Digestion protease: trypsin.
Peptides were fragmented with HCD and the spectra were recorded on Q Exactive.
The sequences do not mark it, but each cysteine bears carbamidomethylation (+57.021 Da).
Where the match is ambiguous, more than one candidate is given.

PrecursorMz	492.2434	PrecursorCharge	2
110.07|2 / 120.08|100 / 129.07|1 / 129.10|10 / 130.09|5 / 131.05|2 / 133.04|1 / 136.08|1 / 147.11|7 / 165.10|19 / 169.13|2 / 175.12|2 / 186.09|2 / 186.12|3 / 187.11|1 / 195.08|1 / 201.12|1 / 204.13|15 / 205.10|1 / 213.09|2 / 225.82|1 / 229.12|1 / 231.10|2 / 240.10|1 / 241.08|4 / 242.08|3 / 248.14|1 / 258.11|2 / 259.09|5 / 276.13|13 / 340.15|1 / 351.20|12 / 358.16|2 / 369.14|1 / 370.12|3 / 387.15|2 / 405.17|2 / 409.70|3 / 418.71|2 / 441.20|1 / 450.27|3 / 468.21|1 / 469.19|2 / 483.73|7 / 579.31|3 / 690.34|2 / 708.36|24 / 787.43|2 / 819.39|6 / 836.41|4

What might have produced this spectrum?
FQEEVFGK
Assignment confidence: 99%

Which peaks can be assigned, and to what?
y1	147.11
y2	204.13
y3	351.20
y4	450.27
y5	579.31
y6	708.36
y7	836.41
y7^2	418.71
b2	276.13
b3	405.17
y1-H2O	129.10
y1-NH3	130.09
y2-H2O	186.12
y2-NH3	187.11
y6-H2O	690.34
y7-NH3	819.39
y7-H2O^2	409.70
a2	248.14
prec-NH3^2	483.73
EV-CO internal	201.12
EV internal	229.12
EE-CO internal	231.10
QE-H2O internal	240.10
EE-H2O internal	241.08
QE internal	258.11
EE internal	259.09
EEV-H2O internal	340.15
EEV internal	358.16
QEE-H2O internal	369.14
QEE internal	387.15
immonium F	120.08

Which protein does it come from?
SWI/SNF complex subunit SMARCC2 (SMARCC2, Q8TAQ2), residues 59 to 66.

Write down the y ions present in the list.
y1, y2, y3, y4, y5, y6 and y7.

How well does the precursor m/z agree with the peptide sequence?
Since the calculated m/z is 492.2453, the error works out to -3.8 ppm.